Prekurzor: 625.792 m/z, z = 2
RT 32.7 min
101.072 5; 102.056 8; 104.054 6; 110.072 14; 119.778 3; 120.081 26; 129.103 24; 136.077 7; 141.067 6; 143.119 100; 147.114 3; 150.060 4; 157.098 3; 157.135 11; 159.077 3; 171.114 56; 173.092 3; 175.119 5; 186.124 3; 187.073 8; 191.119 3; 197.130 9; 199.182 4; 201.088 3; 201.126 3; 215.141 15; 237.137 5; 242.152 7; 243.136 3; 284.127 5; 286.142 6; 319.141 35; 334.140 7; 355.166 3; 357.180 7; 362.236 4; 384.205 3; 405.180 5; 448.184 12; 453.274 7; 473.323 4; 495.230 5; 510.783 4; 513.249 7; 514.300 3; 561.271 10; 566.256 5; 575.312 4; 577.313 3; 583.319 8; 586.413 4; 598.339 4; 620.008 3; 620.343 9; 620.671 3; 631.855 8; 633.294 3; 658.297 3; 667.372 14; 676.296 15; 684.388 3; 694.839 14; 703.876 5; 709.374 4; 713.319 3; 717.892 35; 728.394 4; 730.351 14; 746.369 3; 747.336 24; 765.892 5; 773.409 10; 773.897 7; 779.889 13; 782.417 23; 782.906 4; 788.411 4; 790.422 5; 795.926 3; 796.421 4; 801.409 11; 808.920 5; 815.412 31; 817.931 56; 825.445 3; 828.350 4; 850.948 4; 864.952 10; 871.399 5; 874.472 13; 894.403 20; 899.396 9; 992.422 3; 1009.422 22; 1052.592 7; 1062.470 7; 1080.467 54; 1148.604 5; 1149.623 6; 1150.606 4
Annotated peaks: 319.141 (y2) | 448.184 (y3) | 561.271 (y4) | 676.296 (y5) | 747.336 (y6) | 894.403 (y7) | 1009.422 (y8) | 1080.467 (y9) | 171.114 (b2) | 242.152 (b3) | 357.180 (b4) | 1062.470 (y9-H2O) | 143.119 (a2) | 159.077 (int AD-CO) | 187.073 (int AD) | 215.141 (int LE-CO) | 243.136 (int LE) | 286.142 (int VAD) | 334.140 (int ADF) | 405.180 (int ADFA) | 102.056 (imm(E)) | 110.072 (imm(H)) | 120.081 (imm(F)) | 136.077 (imm(Y))
ID: AVADFADLEHY
ID confidence: 99%
Mods: none
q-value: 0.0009
Neutral mass: 1249.569 Da
Specificity: one end was not made by the enzyme
Order taken from the database: A1-V2, H10-Y11

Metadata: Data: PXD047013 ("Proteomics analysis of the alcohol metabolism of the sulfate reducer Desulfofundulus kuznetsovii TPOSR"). Organism of origin: Desulfofundulus sp. TPOSR. The sample: strain: TPOSR (DSM 110707); genome: GCF_011393055.1; material: cells; treatment: methanol (20 mM) as electron donor; time: mid-exponential phase. The proteins underwent trypsin digestion. Peptides were fragmented with HCD and the spectra were recorded on Orbitrap Exploris 480.